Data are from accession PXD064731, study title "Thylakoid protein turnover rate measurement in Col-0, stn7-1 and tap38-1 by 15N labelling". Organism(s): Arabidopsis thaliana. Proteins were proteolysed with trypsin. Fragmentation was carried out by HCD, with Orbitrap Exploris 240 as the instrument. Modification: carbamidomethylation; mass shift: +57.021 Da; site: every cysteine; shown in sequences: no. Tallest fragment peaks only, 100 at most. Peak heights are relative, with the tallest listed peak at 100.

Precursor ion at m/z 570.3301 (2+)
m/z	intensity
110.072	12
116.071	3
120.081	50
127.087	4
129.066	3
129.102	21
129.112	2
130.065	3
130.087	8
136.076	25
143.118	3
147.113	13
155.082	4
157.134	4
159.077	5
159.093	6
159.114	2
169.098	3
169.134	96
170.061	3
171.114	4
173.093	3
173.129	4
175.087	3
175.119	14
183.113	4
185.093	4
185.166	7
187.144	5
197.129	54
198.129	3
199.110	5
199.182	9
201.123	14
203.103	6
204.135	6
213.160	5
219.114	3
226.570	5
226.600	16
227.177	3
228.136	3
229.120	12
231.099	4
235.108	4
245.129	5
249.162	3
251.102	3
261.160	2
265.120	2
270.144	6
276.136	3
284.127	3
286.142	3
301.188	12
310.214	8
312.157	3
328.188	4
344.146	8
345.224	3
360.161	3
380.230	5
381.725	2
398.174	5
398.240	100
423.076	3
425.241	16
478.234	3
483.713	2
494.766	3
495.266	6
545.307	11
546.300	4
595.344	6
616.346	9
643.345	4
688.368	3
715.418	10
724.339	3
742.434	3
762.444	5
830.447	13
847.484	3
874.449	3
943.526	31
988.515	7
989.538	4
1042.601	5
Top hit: PVLDVAFPPGK (prob. 99%)
Chemical formula: C55H86N12O14
Monoisotopic mass: 1138.6386 Da
Mass error: +6.1 ppm
Cleavages seen: 10 of 10
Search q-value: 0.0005
Protein's organism: Arabidopsis thaliana
Termini: one end was not made by the enzyme
Stretches of unproven order: none
Assigned peaks: 398.24 [y4]; 169.13 [a2]; 197.13 [b2]; 120.08 [immonium F]; 943.53 [y9]; 129.10 [y1-H2O]; 425.24 [b4]; 201.12 [int(LD-CO)]; 147.11 [y1]; 830.45 [y8]; 301.19 [y3]; 229.12 [int(LD)]; 545.31 [y5]; 715.42 [y7]; 616.35 [y6]; 310.21 [b3]; 130.09 [y1-NH3]; 185.17 [int(VL-CO)]; 204.14 [y2]; 595.34 [b6]; 245.13 [int(FP)]; 1042.60 [y10]; 380.23 [y4-H2O]; 213.16 [int(VL)]; 328.19 [int(VLD)]; 155.08 [int(PG)]; 127.09 [int(PG-CO)]; 171.11 [int(VA)]; 143.12 [int(VA-CO)]; 286.14 [int(DVA)]; 219.11 [int(AF)]